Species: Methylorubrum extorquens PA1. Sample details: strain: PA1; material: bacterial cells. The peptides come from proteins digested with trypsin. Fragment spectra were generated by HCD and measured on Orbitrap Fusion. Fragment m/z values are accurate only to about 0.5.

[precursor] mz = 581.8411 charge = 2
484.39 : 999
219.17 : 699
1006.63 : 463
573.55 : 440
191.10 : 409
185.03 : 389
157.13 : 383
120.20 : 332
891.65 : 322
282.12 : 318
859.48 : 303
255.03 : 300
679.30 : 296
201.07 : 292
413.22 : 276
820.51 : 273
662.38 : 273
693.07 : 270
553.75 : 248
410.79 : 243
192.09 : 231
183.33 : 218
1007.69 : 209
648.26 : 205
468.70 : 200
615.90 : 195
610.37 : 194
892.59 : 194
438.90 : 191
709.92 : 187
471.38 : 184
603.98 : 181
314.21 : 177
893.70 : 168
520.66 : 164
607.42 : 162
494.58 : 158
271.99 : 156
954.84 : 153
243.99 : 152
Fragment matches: 271.99 y2 +PR; 484.39 y4 +VI; 1006.63 y8; 679.30 b5; 891.65 b7 +VI; 157.13 y1-18; 662.38 b5-17; 120.20 immonium F; 892.59 b7 iso1; 1007.69 y8 iso1
Interpretation: RLFFDVIPR, probability 0.99
Modifications: none | Formula: C56H87N15O12 | Calculated monoisotopic mass: 1161.6659 Da | Intensity explained: 32% | Source protein: Lysine--tRNA ligase (lysS, A0A2N9AQG4) | Taxon: Methylorubrum extorquens | Precursor neutral mass: 1161.668 Da | Order not fixed by the main ion series: L2-D5, V6-I7, P8-R9